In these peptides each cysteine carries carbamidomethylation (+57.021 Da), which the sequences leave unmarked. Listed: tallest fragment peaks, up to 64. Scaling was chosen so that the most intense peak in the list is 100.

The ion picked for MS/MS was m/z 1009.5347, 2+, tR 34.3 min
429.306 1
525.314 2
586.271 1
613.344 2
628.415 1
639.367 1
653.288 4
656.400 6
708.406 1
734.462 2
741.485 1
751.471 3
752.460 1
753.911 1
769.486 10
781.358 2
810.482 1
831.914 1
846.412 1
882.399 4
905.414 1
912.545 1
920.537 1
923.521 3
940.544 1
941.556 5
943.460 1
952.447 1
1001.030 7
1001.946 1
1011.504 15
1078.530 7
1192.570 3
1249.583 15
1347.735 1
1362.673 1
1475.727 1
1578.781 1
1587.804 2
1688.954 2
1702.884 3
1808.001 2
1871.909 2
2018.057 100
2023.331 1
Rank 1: LTTLNLIGNPVTQAEDYR
How sure: confident
Alternatives: nothing close
PTMs: none; Formula: C88H144N24O30; Bonds covered: 9 of 17; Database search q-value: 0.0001; Residues the ladder does not order: L1-T3, L4-N5, P10-V11, A14-R18
Fragment assignments: 2018.06 precursor; 1249.58 y_11; 769.49 b_7; 1001.03 precursor-NH3++; 1078.53 y_9; 656.40 b_6; 882.40 y_7; 653.29 y_5; 1192.57 y_10; 923.52 b_9-NH3; 751.47 b_7-H2O; 1702.88 y_15; 781.36 y_6; 1362.67 y_12; 1475.73 y_13; 639.37 b_6-NH3; 741.49 a_7; 940.54 b_9; 752.46 b_7-NH3

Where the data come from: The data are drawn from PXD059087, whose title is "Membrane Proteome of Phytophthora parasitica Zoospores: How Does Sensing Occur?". Sample from Phytophthora nicotianae. Digest: trypsin. Spectra from timsTOF Pro.